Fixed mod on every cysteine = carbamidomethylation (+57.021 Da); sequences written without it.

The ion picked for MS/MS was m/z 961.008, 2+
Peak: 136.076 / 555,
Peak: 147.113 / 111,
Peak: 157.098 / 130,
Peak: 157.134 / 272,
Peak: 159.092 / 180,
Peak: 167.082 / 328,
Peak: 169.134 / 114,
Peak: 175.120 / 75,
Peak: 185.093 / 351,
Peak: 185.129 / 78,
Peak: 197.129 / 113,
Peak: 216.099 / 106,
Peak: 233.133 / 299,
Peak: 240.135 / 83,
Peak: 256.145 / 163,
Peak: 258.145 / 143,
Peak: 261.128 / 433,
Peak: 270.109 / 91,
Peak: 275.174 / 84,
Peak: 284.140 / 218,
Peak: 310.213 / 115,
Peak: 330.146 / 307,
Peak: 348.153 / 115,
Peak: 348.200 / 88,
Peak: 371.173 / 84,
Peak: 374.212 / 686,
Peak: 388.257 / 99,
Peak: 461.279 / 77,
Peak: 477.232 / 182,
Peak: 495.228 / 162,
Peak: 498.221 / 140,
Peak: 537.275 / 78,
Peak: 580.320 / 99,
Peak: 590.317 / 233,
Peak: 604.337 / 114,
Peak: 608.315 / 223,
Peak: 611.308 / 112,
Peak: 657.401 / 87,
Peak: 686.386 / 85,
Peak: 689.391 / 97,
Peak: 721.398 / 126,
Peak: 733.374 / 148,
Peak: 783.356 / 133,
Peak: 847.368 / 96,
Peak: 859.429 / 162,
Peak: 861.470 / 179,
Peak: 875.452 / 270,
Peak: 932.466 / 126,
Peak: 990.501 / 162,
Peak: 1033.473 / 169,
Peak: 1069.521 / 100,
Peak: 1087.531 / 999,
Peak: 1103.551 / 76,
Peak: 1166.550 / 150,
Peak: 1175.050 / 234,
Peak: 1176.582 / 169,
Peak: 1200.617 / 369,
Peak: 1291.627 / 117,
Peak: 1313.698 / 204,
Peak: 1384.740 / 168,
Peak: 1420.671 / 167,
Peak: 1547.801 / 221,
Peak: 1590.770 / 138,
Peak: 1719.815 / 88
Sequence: M[Oxidation]LIYAILPDGEVIGDSAK, probability 99%
Elemental formula: C86H141N19O28S
Monoisotopic mass: 1919.9914 Da
Cleavages seen: 11 of 17
Neutral mass: 1920.001 Da
Order taken from the database: M1-L2, P8-D9, G10-E11, G14-A17
Ion assignments: y1 147.11, y5 477.23, y6 590.32, y7 689.39, y9 875.45, y11 1087.53, y12 1200.62, y13 1313.70, y14 1384.74, y15 1547.80, b2 261.13, b3 374.21, b4 537.28, b5 608.32, b6 721.40, y11-H2O 1069.52, b2-CH4SO 197.13, b3-CH4SO 310.21, b6-CH4SO 657.40, a2 233.13, a5 580.32, int(PDG) 270.11, int(LIYA) 461.28, int(PDGEV) 498.22, int(PDGEVI) 611.31, Imm-Y 136.08
Apparently also in the isolation window: AIPSYPWSQMEGIEDWEKESELQK/3 at m/z 960.79, with b2 185.13, y2 275.17, y3 388.26, y5 604.34, y6 733.37, y7 861.47, y10 1291.63, y11 1420.67, y13 1590.77, y14 1719.82

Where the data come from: The sample was prepared from Ursus arctos arctos. Sample details: material: blood plasma (EDTA); extract: 50K MWCO filter permeate. Proteins were proteolysed with trypsin. Precursors were fragmented using HCD; instrument: Q Exactive HF.